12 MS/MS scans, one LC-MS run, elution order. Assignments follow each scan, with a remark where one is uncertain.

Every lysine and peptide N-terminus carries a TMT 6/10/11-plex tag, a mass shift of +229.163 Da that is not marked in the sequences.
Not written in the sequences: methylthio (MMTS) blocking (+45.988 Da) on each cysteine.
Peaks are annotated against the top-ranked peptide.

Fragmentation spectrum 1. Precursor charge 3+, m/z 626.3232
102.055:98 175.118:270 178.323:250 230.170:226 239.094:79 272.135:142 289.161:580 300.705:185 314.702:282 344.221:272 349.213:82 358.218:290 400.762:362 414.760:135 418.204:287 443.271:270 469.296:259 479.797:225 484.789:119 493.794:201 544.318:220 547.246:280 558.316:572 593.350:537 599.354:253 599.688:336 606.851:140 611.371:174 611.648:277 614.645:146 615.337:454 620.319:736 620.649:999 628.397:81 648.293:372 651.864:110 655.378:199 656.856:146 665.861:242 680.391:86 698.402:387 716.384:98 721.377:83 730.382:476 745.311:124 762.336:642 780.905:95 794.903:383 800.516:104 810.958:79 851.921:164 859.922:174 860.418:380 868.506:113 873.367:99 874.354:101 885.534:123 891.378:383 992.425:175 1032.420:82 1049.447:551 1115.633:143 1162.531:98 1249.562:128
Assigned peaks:
  175.118 y1 +R
  289.161 y2 +N
  418.204 y3 +E
  547.246 y4 +E
  648.293 y5 +T
  762.336 y6 +N
  891.378 y7 +E
  992.425 y8 +T
  1049.447 y9 +G
  1162.531 y10 +I
  1249.562 y11 +S
  628.397 b3 +RLQ[+0.9840]
  314.702 b3(2+)
  358.218 b4(2+) +S
  414.760 b5(2+) +I
  885.534 b6 +G
  443.271 b6(2+)
  493.794 b7(2+) +T
  1115.633 b8 +E
  558.316 b8(2+)
  615.337 b9(2+) +N
  665.861 b10(2+) +T
  730.382 b11(2+) +E
  794.903 b12(2+) +E
  851.921 b13(2+) +N
  272.135 y2-NH3
  745.311 y6-NH3
  873.367 y7-H2O
  874.354 y7-NH3
  1032.420 y9-NH3
  611.371 b3-NH3
  698.402 b4-NH3
  349.213 b4-H2O(2+)
  868.506 b6-NH3
  484.789 b7-H2O(2+)
  656.856 b10-H2O(2+)
  721.377 b11-H2O(2+)
  620.319 precursor-H2O(3+)
  620.649 precursor-NH3(3+)
  102.055 Imm-E
  230.170 whole tag
Peptide candidates:
* RLQ[+0.9840]SIGTENTEENR (0.90)
Molecular formula: C73[13C]4H130N23[15N]O30
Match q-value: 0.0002

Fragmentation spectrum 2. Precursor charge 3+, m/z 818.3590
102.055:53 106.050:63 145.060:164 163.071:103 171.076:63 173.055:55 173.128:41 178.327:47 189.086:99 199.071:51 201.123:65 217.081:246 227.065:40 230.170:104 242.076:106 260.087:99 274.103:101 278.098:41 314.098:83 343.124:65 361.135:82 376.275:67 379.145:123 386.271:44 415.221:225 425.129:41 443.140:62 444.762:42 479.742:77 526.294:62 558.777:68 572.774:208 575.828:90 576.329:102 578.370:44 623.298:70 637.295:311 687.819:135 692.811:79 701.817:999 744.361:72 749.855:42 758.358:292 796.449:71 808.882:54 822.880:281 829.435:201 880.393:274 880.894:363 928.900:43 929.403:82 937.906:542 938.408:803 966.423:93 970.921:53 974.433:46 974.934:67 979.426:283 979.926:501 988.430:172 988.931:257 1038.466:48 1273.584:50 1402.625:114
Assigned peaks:
  106.050 y1 +S
  163.071 y2 +G
  278.098 y3 +N[+0.9840]
  379.145 y4 +T
  386.271 b1 +R
  829.435 b6
  415.221 b6(2+)
  479.742 b7(2+) +E
  572.774 b9(2+) +GE
  1273.584 b10 +E
  637.295 b10(2+)
  1402.625 b11 +E
  701.817 b11(2+)
  758.358 b12(2+) +I
  822.880 b13(2+) +E
  880.393 b14(2+) +D
  937.906 b15(2+) +D
  988.430 b16(2+) +T
  145.060 y2-H2O
  260.087 y3-H2O
  361.135 y4-H2O
  692.811 b11-H2O(2+)
  928.900 b15-H2O(2+)
  979.426 b16-H2O(2+)
  979.926 b16-NH3(2+)
  173.055 int N[+0.9840]G
  173.128 int TV-CO
  189.086 int DT-CO
  199.071 int DT-H2O
  201.123 int TV
  217.081 int DT
  274.103 int TN[+0.9840]G
  102.055 Imm-E
  230.170 whole tag
  880.894 b14(2+) M+1
  929.403 b15-H2O(2+) M+1
  938.408 b15(2+) M+1
  988.931 b16(2+) M+1
Peptide candidates:
* RSGPSDEGEEEIEDDTVTN[+0.9840]GS (0.90)
Molecular formula: C94[13C]4H154N25[15N]O47
Source protein: U2 small nuclear ribonucleoprotein A' (Snrpa1, P57784)
Protein positions: 235-255

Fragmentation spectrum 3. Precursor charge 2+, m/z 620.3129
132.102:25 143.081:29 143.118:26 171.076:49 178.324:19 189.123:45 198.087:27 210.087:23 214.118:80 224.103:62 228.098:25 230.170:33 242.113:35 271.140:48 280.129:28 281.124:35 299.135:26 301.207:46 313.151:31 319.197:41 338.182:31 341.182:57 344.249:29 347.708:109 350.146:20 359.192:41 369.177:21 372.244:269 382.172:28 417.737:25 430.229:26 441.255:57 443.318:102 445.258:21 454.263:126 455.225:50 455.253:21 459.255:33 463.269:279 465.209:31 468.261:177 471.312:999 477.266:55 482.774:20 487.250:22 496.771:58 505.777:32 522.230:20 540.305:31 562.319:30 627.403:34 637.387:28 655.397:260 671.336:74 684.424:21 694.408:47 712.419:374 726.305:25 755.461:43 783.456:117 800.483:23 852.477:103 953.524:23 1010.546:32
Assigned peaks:
  132.102 y1 +I
  189.123 y2 +G
  301.207 b1 +A
  372.244 b2 +A
  471.312 b3 +V
  655.397 b5 +PS
  712.419 b6 +G
  783.456 b7 +A
  359.192 y4-H3PO4
  430.229 y5-H3PO4
  487.250 y6-H3PO4
  671.336 y8-H3PO4
  637.387 b5-H2O
  694.408 b6-H2O
  852.477 b8-H3PO4
  953.524 b9-H3PO4
  1010.546 b10-H3PO4
  344.249 a2
  443.318 a3
  627.403 a5
  684.424 a6
  755.461 a7
  224.103 int PSG-H2O
  242.113 int PSG
  313.151 int PSGA
  341.182 int VPSG
  230.170 whole tag
Peptide candidates:
* AAVPSGAS[+79.9663]TGI (0.80)
* AAVPSGAST[+79.9663]GI (0.20)

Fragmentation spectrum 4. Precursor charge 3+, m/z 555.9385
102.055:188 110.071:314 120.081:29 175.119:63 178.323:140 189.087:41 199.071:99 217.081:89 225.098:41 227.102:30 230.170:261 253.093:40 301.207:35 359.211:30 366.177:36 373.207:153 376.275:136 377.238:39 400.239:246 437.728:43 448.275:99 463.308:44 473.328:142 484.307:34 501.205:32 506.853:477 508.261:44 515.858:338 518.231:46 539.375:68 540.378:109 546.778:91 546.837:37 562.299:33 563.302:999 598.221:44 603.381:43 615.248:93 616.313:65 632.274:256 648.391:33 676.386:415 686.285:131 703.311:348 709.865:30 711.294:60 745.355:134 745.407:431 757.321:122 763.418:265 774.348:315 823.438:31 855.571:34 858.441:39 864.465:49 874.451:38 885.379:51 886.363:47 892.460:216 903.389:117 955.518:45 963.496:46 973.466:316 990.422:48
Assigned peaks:
  518.231 y4
  632.274 y5 +N
  703.311 y6 +A
  774.348 y7 +A
  903.389 y8 +E
  990.422 y9 +S
  377.238 b1 +F
  448.275 b2 +A
  563.302 b3 +D
  676.386 b4 +L
  763.418 b5 +S
  892.460 b6 +E
  963.496 b7 +A
  709.865 b11(2+)
  501.205 y4-NH3
  615.248 y5-NH3
  686.285 y6-NH3
  757.321 y7-NH3
  885.379 y8-H2O
  886.363 y8-NH3
  745.407 b5-H2O
  874.451 b6-H2O
  648.391 a4
  864.465 a6
  189.087 int SE-CO
  199.071 int SE-H2O
  217.081 int SE
  102.055 Imm-E
  120.081 Imm-F
  230.170 whole tag
Peptide candidates:
* FADLSEAANRNND (0.99)
Molecular formula: C66[13C]4H109N20[15N]O26
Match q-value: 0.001
Source protein: Vimentin (Vim, P20152)
Protein positions: 295-307

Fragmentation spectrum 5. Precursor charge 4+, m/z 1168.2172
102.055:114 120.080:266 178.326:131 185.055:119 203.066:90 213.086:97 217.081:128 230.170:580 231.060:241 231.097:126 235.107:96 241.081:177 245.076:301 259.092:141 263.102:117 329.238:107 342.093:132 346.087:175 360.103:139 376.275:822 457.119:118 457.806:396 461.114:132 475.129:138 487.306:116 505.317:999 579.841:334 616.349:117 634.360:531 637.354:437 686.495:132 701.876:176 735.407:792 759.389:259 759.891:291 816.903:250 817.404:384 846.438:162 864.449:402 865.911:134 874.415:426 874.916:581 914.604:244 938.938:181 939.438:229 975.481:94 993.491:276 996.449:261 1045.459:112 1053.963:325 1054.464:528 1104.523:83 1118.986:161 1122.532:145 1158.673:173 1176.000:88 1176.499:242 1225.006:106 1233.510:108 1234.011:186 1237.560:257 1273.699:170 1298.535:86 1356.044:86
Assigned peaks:
  376.275 y1 +K
  505.317 y2 +E
  634.360 y3 +E
  735.407 y4 +T
  864.449 y5 +E
  993.491 y6 +E
  1122.532 y7 +E
  1237.560 y8 +D
  329.238 b1 +V
  686.495 b2 +K
  914.604 b4 +LD
  457.806 b4(2+)
  1158.673 b6 +ED
  579.841 b6(2+)
  1273.699 b7 +D
  637.354 b7(2+)
  701.876 b8(2+) +E
  759.389 b9(2+) +D
  816.903 b10(2+) +D
  874.415 b11(2+) +D
  938.938 b12(2+) +E
  996.449 b13(2+) +D
  1053.963 b14(2+) +D
  1176.000 b16(2+) +ED
  1233.510 b17(2+) +D
  487.306 y2-H2O
  616.349 y3-H2O
  846.438 y5-H2O
  975.481 y6-H2O
  1104.523 y7-H2O
  1045.459 b14-NH3(2+)
  1225.006 b17-NH3(2+)
  203.066 int DD-CO
  213.086 int ET-H2O
  217.081 int DE-CO
  231.060 int DD
  231.097 int ET
  235.107 int DF-CO
  241.081 int EE-H2O
  245.076 int DE
  259.092 int EE
  263.102 int DF
  342.093 int DED-H2O
  346.087 int DDD
  360.103 int DED
  461.114 int DDDD
  475.129 int DEDD
  102.055 Imm-E
  120.080 Imm-F
  230.170 whole tag
  759.891 b9(2+) M+1
  817.404 b10(2+) M+1
  874.916 b11(2+) M+1
  939.438 b12(2+) M+1
  1054.464 b14(2+) M+1
  1176.499 b16(2+) M+1
  1234.011 b17(2+) M+1
Peptide candidates:
* VKLDEDDEDDDEDDEDDEDDDDDDFDEEETEEK picked at isotope +1 (0.99)
Molecular formula: C178[13C]12H277N38[15N]3O95
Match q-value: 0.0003
Source protein: Nucleophosmin (Npm1, Q61937)
Protein positions: 156-188

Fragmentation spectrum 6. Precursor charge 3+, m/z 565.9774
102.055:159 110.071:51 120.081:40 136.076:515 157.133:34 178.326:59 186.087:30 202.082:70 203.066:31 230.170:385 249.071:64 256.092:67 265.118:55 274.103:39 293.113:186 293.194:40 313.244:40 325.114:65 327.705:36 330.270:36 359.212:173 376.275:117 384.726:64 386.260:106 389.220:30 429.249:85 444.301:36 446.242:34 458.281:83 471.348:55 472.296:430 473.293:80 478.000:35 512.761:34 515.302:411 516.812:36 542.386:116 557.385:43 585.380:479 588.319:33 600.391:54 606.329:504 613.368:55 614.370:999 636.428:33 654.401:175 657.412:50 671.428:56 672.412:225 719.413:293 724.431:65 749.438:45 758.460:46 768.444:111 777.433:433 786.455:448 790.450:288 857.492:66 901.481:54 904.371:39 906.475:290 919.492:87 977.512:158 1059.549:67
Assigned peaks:
  249.071 y2 +DD
  606.329 y3 +K
  719.413 y4 +L
  790.450 y5 +A
  919.492 y6 +E
  359.212 b1 +E
  458.281 b2 +V
  515.302 b3 +G
  614.370 b4 +V
  777.433 b5 +Y
  906.475 b6 +E
  977.512 b7 +A
  724.431 b9(2+) +LK
  588.319 y3-H2O
  901.481 y6-H2O
  749.438 a5
  265.118 int YE-CO
  293.113 int YE
  471.348 int LK
  473.293 int KD
  542.386 int ALK
  657.412 int ALKD
  671.428 int EALK
  102.055 Imm-E
  136.076 Imm-Y
  230.170 whole tag
Peptide candidates:
* EVGVYEALKDD (0.99)
Molecular formula: C70[13C]8H124N14[15N]2O25
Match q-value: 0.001
Source protein: Malate dehydrogenase, cytoplasmic (Mdh1, P14152)
Protein positions: 206-216

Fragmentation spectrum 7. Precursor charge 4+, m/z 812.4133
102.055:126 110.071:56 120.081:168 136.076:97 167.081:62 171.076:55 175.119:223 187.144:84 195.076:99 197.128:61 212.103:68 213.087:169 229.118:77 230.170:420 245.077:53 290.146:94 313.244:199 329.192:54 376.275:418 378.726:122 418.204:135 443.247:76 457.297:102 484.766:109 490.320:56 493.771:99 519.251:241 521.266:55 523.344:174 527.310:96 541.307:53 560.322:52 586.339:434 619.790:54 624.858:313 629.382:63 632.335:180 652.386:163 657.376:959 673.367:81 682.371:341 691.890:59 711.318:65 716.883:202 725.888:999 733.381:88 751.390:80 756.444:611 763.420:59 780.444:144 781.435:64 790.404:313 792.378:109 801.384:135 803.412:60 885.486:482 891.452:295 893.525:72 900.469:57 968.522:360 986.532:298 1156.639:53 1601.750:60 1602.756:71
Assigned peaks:
  175.119 y1 +R
  290.146 y2 +N[+0.9840]
  418.204 y3 +Q
  519.251 y4 +T
  632.335 y5 +L
  733.381 y6 +T
  790.404 y7 +G
  891.452 y8 +T
  624.858 y9(2+) +K
  682.371 y10(2+) +D
  725.888 y11(2+) +S
  457.297 b2 +NL
  586.339 b3 +E
  657.376 b4 +A
  756.444 b5 +V
  885.486 b6 +E
  986.532 b7 +T
  1156.639 b9 +LG
  673.367 y10-H2O(2+)
  716.883 y11-H2O(2+)
  968.522 b7-H2O
  629.382 a4
  229.118 int VE
  443.247 int VETL
  560.322 int SDK
  102.055 Imm-E
  230.170 whole tag
Peptide candidates:
* NLEAVETLGSTSTICSDKTGTLTQN[+0.9840]R picked at isotope +2 (0.85)
Molecular formula: C128[13C]8H232N34[15N]2O50S2

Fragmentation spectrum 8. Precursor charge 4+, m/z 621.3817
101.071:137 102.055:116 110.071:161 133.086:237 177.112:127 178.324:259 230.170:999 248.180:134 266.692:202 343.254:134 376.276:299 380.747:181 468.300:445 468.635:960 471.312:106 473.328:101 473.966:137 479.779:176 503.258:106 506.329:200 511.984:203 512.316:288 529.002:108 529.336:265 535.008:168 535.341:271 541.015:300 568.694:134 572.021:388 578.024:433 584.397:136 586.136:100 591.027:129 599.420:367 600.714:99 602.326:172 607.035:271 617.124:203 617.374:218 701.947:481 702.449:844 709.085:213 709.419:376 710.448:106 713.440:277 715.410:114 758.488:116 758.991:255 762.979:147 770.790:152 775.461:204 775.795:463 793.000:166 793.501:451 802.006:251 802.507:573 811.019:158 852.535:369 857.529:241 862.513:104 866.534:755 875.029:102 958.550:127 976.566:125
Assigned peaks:
  376.276 y1 +K
  266.692 y2(2+) +R
  380.747 y4(2+) +ID
  958.550 y6 +S[-18.0106]E
  479.779 y6(2+)
  343.254 b1 +I
  471.312 b2 +Q
  584.397 b3 +L
  713.440 b4 +E
  762.979 b9(2+)
  617.124 precursor-NH3(4+)
  101.071 Imm-Q
  102.055 Imm-E
  230.170 whole tag
  617.374 precursor-NH3(4+) M+1
Peptide candidates:
* IQLELNQVKS[-18.0106]EIDRK (0.30)
* IQLELNQVKSE[-18.0106]IDRK (0.05)

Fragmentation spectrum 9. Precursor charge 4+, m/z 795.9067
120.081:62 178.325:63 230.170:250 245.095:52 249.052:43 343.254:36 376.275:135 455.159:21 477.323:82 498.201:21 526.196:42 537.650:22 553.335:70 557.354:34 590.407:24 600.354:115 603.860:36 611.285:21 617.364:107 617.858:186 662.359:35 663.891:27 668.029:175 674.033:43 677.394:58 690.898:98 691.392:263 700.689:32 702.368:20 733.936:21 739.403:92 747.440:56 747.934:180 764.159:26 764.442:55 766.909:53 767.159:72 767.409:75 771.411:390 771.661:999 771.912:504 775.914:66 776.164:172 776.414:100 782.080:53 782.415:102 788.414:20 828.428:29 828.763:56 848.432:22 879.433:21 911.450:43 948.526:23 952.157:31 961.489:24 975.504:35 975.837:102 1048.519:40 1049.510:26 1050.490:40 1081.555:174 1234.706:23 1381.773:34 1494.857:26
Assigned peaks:
  376.275 y1 +K
  477.323 y2 +T
  590.407 y3 +L
  739.403 y4 +C
  911.450 y6 +GD
  1081.555 y8 +GL
  343.254 b1 +L
  600.354 b4 +AAD
  557.354 b7(2+) +VGK
  700.689 b15(3+)
  663.891 b10-H3PO4(2+)
  771.411 precursor-H3PO4(4+)
  120.081 Imm-F
  230.170 whole tag
  771.661 precursor-H3PO4(4+) M+1
  771.912 precursor-H3PO4(4+) M+2
Peptide candidates:
* LAADVGKGS[+79.9663]SQREFN[+0.9840]GLGDCLTK (0.65)
* LAADVGKGSS[+79.9663]QREFNGLGDCLTK picked at isotope +1 (0.15)
* LAADVGKGS[+79.9663]SQREFNGLGDCLTK picked at isotope +1 (0.10)
Source protein: ADP/ATP translocase 1 (Slc25a4, P48962)
Protein positions: 141-163

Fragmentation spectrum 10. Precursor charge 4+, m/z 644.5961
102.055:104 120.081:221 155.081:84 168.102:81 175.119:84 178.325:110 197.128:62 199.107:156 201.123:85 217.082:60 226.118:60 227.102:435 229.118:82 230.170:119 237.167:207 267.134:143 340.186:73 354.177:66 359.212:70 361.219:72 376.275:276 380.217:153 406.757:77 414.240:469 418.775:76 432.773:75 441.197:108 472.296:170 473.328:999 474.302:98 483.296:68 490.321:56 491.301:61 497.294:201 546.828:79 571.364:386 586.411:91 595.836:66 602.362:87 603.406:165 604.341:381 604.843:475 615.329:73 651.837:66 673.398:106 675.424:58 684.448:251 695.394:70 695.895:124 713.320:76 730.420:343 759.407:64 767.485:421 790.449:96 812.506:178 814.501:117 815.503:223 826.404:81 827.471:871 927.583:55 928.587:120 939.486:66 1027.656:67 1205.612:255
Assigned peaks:
  175.119 y1 +R
  361.219 y3 +SV
  474.302 y4 +I
  602.362 y5 +Q
  673.398 y6 +A
  730.420 y7 +G
  827.471 y8 +P
  414.240 y8(2+)
  359.212 b1 +E
  472.296 b2 +L
  571.364 b3 +V
  684.448 b4 +I
  767.485 b5-H3PO4
  226.118 int PGA
  340.186 int EIP
  354.177 int PGAQ
  441.197 int PEVD
  102.055 Imm-E
  230.170 whole tag
Peptide candidates:
* ELVIT[+79.9663]PEVDLSEIPGAQISVR picked at isotope +1 (0.99)
Molecular formula: C108[13C]4H190N26[15N]O39P
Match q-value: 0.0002
Source protein: Titin (Ttn, A2ASS6)
Protein positions: 29345-29365

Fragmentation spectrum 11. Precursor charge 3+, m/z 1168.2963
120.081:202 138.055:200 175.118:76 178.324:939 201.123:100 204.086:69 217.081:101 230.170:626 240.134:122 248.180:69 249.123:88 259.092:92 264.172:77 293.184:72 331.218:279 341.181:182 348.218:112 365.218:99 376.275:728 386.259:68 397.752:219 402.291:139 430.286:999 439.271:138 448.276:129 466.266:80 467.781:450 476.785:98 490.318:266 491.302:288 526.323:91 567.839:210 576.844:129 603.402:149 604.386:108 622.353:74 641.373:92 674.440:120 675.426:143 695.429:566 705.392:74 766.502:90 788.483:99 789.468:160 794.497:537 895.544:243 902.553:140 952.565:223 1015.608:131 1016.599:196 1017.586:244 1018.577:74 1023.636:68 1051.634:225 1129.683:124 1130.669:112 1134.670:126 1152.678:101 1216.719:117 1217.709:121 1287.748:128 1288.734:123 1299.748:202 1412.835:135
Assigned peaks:
  376.275 y1 +K
  490.318 y2 +N
  603.402 y3 +I
  674.440 y4 +A
  789.468 y5 +N[+0.9840]
  902.553 y6 +L
  1016.599 y7 +N
  1129.683 y8 +I
  1216.719 y9 +S
  1287.748 y10 +A
  331.218 b1 +T
  430.286 b2 +V
  695.429 b5 +PPA
  794.497 b6 +V
  895.544 b7 +T
  952.565 b8 +G
  1051.634 b9 +V
  1152.678 b10 +T
  1299.748 b11 +F
  1412.835 b12 +L
  1134.670 b10-H2O
  402.291 a2
  766.502 a6
  1023.636 a9
  201.123 int VT
  217.081 int SE
  249.123 int TF
  259.092 int EE
  365.218 int VPPA
  466.266 int PPAVT
  120.081 Imm-F
  230.170 whole tag
Peptide candidates:
* TVPPAVTGVTFLSGGQSEEEASINLN[+0.9840]AINK (0.55)
* TVPPAVTGVTFLSGGQSEEEASINLNAIN[+0.9840]K (0.40)
Source protein: Fructose-bisphosphate aldolase A (Aldoa, P05064)
Protein positions: 260-289

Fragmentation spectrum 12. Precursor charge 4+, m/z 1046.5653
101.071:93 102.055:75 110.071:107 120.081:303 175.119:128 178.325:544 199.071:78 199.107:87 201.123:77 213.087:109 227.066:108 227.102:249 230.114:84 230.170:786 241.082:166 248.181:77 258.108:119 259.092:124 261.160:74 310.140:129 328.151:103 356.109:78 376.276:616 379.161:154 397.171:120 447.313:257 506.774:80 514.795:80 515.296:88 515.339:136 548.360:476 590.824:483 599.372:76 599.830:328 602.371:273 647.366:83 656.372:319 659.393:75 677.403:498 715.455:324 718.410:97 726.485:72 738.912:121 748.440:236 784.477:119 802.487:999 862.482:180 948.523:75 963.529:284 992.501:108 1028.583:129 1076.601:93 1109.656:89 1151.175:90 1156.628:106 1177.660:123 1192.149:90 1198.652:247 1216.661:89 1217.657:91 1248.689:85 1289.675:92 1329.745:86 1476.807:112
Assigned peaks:
  376.276 y1 +K
  447.313 y2 +A
  548.360 y3 +T
  677.403 y4 +E
  748.440 y5 +A
  862.482 y6 +N
  963.529 y7 +T
  1177.660 y9 +TI
  515.339 b3 +TLA
  602.371 b4 +S
  715.455 b5 +L
  802.487 b6 +S
  1028.583 b8 +PE
  1216.661 b10 +TS
  1329.745 b11 +L
  1476.807 b12 +F
  1109.656 b17(2+)
  659.393 y4-H2O
  1289.675 y10-NH3
  784.477 b6-H2O
  1198.652 b10-H2O
  1151.175 b18-H3PO4(2+)
  199.107 int PE-CO
  201.123 int SL
  227.102 int PE
  230.114 int TQ
  258.108 int QE
  261.160 int LF
  310.140 int PET-H2O
  328.151 int PET
  101.071 Imm-Q
  102.055 Imm-E
  120.081 Imm-F
  230.170 whole tag
  1217.657 b10 M+1
Peptide candidates:
* TLASLSPETSLFIIASKT[+79.9663]FTTQETITNAETAK picked at isotope +1 (0.40)
* TLASLSPETSLFIIAS[+79.9663]KTFTTQETITNAETAK picked at isotope +1 (0.20)
* TLASLSPETSLFIIASKT[+79.9663]FTTQ[+0.9840]ETITNAETAK (0.15)
* TLASLSPETSLFIIASKTFT[+79.9663]TQETITNAETAK picked at isotope +1 (0.10)

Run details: Organism: Mus musculus. The sample: strain: C57BL/6J; material: quadriceps muscle; extract: TiO2 phosphopeptide enrichment (acetyl-lysine flow-through); sex: female; mixed groups: young, aged, aged + Corylin, pooled reference. The proteins underwent trypsin digestion. Data were collected on Orbitrap Fusion Lumos.